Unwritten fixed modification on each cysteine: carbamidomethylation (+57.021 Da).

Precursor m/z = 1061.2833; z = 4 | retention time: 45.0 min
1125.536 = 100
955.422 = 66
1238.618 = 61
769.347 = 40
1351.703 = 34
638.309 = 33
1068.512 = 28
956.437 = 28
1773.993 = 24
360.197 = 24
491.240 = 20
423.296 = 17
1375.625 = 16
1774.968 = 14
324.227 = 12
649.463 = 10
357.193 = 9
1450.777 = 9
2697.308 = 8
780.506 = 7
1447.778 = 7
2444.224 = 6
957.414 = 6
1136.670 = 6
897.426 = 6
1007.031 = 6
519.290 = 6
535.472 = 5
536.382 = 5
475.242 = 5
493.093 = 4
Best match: KINYSGFSESNFFTDMLGWLMPILVILGLWMFMANR
ID confidence: 0.90
Modified residues: none; Molecular formula: C200H297N45O49S4; Calculated mass: 4241.1015 Da; Precursor error: +0.6 ppm; Explained intensity: 80%; From protein: ATP-dependent zinc metalloprotease FtsH (ftsH, P71408); Location: 106-141; Taxon: Helicobacter pylori; Observed mass: 4241.104 Da; Residues the ladder does not order: K1-Y4, S5-M21, P22-L24, A34-R36
What each peak is:
324.227,internal PIL
357.193,internal LGW
360.197,y3
423.296,internal PILV
491.240,y4
519.290,b4
536.382,internal PILVI
638.309,y5
649.463,internal PILVIL
769.347,y6
955.422,y7
1068.512,y8
1125.536,y9
1238.618,y10
1351.703,y11
1450.777,y12
1773.993,y15

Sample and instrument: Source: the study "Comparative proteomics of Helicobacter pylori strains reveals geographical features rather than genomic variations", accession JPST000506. Conditions of this sample: organism: Helicobacter pylori. Digestion enzyme: trypsin.